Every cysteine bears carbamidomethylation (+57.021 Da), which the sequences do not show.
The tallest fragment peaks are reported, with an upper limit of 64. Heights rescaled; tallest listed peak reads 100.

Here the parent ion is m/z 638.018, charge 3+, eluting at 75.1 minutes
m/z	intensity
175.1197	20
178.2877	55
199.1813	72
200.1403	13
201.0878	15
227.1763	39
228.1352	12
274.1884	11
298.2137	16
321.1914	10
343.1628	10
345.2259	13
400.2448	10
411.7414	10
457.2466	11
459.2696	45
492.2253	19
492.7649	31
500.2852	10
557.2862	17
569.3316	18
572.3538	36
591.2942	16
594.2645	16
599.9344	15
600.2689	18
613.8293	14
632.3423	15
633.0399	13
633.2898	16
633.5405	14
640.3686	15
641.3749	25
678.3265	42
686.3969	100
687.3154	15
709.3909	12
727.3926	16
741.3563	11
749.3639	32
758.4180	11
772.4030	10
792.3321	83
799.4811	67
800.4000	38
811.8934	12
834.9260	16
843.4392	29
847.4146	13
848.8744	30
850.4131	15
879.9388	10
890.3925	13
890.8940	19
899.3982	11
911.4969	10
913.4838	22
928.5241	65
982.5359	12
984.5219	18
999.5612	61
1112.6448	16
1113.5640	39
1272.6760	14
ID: LIAAAEACIAELNLNAVR
Certainty: confident
PTMs: only the fixed ones | Molecular formula: C82H142N24O26S | Calculated mass: 1911.0248 Da | Share of listed intensity explained: 58% | Backbone bonds with an ion: 15 of 17 | Source protein: 5'-methylthioadenosine/S-adenosylhomocysteine nucleosidase (mtnN, P0AF14) | Location: 125-142 | Taxon: Escherichia coli | Stretches of unproven order: A5-E6
Peak identities:
m/z 175.1197: y1
m/z 274.1884: y2
m/z 345.2259: y3
m/z 459.2696: y4
m/z 572.3538: y5
m/z 686.3969: y6
m/z 799.4811: y7
m/z 400.2448: y7(2+)
m/z 928.5241: y8
m/z 999.5612: y9
m/z 500.2852: y9(2+)
m/z 1112.6448: y10
m/z 1272.6760: y11
m/z 772.4030: y14(2+)
m/z 843.4392: y16(2+)
m/z 227.1763: b2
m/z 298.2137: b3
m/z 569.3316: b6
m/z 640.3686: b7
m/z 800.4000: b8
m/z 913.4838: b9
m/z 984.5219: b10
m/z 1113.5640: b11
m/z 911.4969: y8-NH3
m/z 982.5359: y9-NH3
m/z 834.9260: y16-NH3(2+)
m/z 199.1813: a2
m/z 632.3423: precursor-NH3(3+)
m/z 200.1403: internal LN-CO
m/z 201.0878: internal AE
m/z 228.1352: internal LN
m/z 343.1628: internal AAAE

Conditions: In terms of species, the sample is from Escherichia coli. Sample conditions: fraction: peptide SEC fraction 8. The peptides result from digestion with trypsin. MS/MS on Orbitrap Fusion Lumos, fragmentation by HCD.